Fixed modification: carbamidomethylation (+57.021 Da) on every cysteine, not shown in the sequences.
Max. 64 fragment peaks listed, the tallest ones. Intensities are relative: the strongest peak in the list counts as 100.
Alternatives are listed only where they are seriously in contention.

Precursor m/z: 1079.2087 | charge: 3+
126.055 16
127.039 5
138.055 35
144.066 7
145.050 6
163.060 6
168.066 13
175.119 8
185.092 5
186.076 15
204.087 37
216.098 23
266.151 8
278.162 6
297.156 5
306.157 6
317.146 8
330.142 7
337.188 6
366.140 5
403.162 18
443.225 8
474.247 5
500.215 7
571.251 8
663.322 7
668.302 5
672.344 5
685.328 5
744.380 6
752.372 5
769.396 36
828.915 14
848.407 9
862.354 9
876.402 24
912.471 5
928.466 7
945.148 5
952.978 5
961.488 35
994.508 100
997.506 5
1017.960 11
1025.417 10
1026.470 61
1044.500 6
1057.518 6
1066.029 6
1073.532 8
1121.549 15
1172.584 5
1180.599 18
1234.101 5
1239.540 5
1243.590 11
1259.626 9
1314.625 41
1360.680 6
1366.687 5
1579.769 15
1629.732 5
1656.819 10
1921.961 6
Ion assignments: y1 175.12, internal GAS 216.10, internal PAP 266.15, internal QPA 297.16, internal PAH 306.16, internal PAPA 337.19, b3 403.16, internal PAPAH 474.25, b4 500.22, b5 571.25, internal PAQTHQ 663.32, b6 668.30, y8 672.34, y9-NH3 752.37, y9 769.40, y17++ 828.92, a8 848.41, b8 876.40, y31+++ 945.15, y20-NH3++ 952.98, y20++ 961.49, y11 994.51, b10 1044.50, b22++ 1057.52, parent-NH3+++ 1073.53, b23++ 1121.55, y26++ 1180.60, b25++ 1234.10, b13 1243.59, y13 1259.63, b14 1314.63, y14 1360.68, b17 1579.77, y17 1656.82, y20 1921.96
Best candidate: (pyro)-QYQPAPAHPAAGAAPPAPAQTHQPQPPGGASGAR
Posterior probability: 0.90
PTMs: cyclisation to pyroglutamate on the N-terminus; Chemical formula: C142H211N45O43; Calculated mass: 3234.5707 Da; Share of listed intensity explained: 61%; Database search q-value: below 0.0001; Neutral mass: 3234.604 Da; Order not shown by the fragments: Q1-Q3, A7-H8, P9-A10, A11-A13, P15-A17, P18-Q20, P24-Q25, P27-A33

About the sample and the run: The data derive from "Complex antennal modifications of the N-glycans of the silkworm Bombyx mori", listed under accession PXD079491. Source organism: Bombyx mori. The sample: extract: HILIC glycopeptide enrichment, trypsin in-solution digest. The digestion used trypsin. Instrument and fragmentation method: Q Exactive HF, HCD.